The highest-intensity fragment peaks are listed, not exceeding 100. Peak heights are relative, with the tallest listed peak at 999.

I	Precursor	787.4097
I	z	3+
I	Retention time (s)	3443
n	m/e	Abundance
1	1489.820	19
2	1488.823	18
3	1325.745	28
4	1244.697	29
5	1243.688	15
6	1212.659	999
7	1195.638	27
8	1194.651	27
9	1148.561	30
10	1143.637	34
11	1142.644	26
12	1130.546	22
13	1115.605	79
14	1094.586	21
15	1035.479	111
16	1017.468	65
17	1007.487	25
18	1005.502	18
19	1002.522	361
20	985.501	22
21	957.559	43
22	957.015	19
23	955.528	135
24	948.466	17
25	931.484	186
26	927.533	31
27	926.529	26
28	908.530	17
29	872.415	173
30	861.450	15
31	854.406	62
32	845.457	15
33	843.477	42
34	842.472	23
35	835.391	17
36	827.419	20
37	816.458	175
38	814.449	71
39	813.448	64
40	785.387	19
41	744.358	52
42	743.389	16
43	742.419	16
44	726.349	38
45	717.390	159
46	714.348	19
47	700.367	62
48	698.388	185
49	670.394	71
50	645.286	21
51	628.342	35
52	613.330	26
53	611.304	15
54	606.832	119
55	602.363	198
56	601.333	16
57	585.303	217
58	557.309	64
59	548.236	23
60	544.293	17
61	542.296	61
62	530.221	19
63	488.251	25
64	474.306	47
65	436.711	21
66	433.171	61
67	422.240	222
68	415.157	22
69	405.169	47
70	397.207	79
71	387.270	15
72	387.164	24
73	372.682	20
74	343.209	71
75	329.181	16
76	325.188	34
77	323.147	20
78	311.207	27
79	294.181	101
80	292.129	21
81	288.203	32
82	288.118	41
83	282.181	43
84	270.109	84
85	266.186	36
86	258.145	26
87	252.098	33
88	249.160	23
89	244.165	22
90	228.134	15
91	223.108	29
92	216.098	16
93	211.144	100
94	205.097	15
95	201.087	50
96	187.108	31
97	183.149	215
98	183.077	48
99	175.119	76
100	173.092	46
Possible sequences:
- EASYPPVQYIPIADVDQSVLR - 0.99
Modifications: none | Elemental formula: C107H166N26O34 | Theoretical neutral mass: 2359.2060 Da | Mass error: +0.5 ppm | Matched intensity: 78% | Cleavages seen: 19 of 20 | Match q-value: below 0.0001 | From protein: DUF427 domain-containing protein (FRAAL0533, Q0RT93) | Residues: 21-41 | Species: Frankia alni | Precursor neutral mass: 2359.207 Da
Peak assignments:
1212.659 y11+
1002.522 y9+
422.240 int. PPVQ
585.303 int. PPVQY
183.149 int. IP-CO
602.363 y5+
931.484 y8+
698.388 int. PPVQYI
816.458 y7+
872.415 b8+
717.390 y6+
955.528 y17++
606.832 y11++
1035.479 b9+
294.181 int. PPV
211.144 int. IP
270.109 b3-H2O+
397.207 int. PIAD
1115.605 y10+
175.119 y1+
1017.468 b9-H2O+
700.367 y6-NH3+
854.406 b8-H2O+
433.171 b4-H2O+
744.358 b7+
201.087 b2+
183.077 b2-H2O+
474.306 y4+
173.092 a2+
282.181 int. PIA
288.118 b3+
726.349 b7-H2O+
325.188 int. PVQ
288.203 y2+
187.108 int. SV
1148.561 b10+
1325.745 y12+
1194.651 y11-H2O+
1195.638 y11-NH3+
488.251 int. PVQY
1007.487 a9+
548.236 b5+
985.501 y9-NH3+
1130.546 b10-H2O+
292.129 int. QY
645.286 b6+
530.221 b5-H2O+
601.333 int. PVQYI
216.098 int. QS
228.134 int. VQ
387.270 y3+
611.304 int. PIADVD

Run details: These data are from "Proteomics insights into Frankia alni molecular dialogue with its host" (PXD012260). Source species: Frankia alni ACN14a. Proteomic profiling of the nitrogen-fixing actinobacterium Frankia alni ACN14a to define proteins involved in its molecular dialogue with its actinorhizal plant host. Conditions of this sample: strain: ACN14a. Proteins were subjected to digestion with trypsin. The measurements were made on Q Exactive.